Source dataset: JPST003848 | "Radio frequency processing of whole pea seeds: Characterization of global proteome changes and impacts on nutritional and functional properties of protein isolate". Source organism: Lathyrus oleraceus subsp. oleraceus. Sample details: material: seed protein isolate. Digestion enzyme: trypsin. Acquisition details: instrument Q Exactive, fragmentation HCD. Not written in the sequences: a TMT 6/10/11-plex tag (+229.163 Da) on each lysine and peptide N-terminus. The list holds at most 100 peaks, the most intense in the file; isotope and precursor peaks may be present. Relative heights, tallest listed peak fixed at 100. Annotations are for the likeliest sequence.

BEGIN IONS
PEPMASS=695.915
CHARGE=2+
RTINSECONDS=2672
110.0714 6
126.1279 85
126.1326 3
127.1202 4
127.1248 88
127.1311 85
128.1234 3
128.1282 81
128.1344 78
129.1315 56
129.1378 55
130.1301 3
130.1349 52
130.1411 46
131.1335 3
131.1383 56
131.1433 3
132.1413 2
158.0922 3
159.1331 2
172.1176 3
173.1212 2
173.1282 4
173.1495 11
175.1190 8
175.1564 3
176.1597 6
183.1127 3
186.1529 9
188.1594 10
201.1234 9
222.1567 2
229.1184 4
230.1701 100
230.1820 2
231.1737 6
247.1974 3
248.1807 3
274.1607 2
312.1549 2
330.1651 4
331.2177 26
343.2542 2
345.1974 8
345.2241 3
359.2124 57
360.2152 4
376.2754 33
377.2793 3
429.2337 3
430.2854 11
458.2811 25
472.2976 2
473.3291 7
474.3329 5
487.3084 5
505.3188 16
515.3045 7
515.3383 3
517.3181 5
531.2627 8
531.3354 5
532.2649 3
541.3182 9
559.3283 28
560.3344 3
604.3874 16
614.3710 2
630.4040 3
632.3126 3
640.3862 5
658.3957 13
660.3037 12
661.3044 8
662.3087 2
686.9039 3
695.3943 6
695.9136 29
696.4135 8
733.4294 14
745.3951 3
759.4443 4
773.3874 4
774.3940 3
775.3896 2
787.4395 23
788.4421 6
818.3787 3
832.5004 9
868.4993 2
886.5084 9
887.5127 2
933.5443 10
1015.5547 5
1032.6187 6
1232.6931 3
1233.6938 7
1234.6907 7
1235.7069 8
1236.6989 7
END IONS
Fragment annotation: 376.2754: y1, 505.3188: y2, 604.3874: y3, 733.4294: y4, 832.5004: y5, 933.5443: y6, 1032.6187: y7, 359.2124: b1, 458.2811: b2, 559.3283: b3, 658.3957: b4, 787.4395: b5, 886.5084: b6, 1015.5547: b7, 487.3084: y2-H2O, 541.3182: b3-H2O, 640.3862: b4-H2O, 868.4993: b6-H2O, 331.2177: a1, 430.2854: a2, 531.3354: a3, 630.4040: a4, 759.4443: a5, 686.9039: parent-H2O++, 695.9136: parent++, 173.1282: internal-VT-CO, 183.1127: internal-VT-H2O, 201.1234: internal-VT, 229.1184: internal-VE, 312.1549: internal-TVE-H2O, 330.1651: internal-TVE, 429.2337: internal-VTVE, 230.1701: tag ion, 126.1279: tag reporter, 126.1326: tag reporter, 127.1202: tag reporter, 127.1248: tag reporter, 127.1311: tag reporter, 128.1234: tag reporter, 128.1282: tag reporter, 128.1344: tag reporter, 129.1315: tag reporter, 129.1378: tag reporter, 130.1301: tag reporter, 130.1349: tag reporter, 130.1411: tag reporter, 131.1335: tag reporter, 131.1383: tag reporter, 131.1433: tag reporter, 132.1413: tag reporter 13C, 231.1737: tag ion 13C, 360.2152: b1 13C, 377.2793: y1 13C, 560.3344: b3 13C, 696.4135: parent++ 13C, 788.4421: b5 13C, 887.5127: b6 13C
Peptide matches:
1) EVTVEVEK (prob. 0.99)
Modified residues: only the fixed ones; Elemental formula: C56[13C]8H109N11[15N]2O20; Theoretical neutral mass: 1389.8121 Da; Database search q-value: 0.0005; Species: Pisum sativum; Measured neutral mass: 1389.815 Da; Residues whose order the peaks leave open: none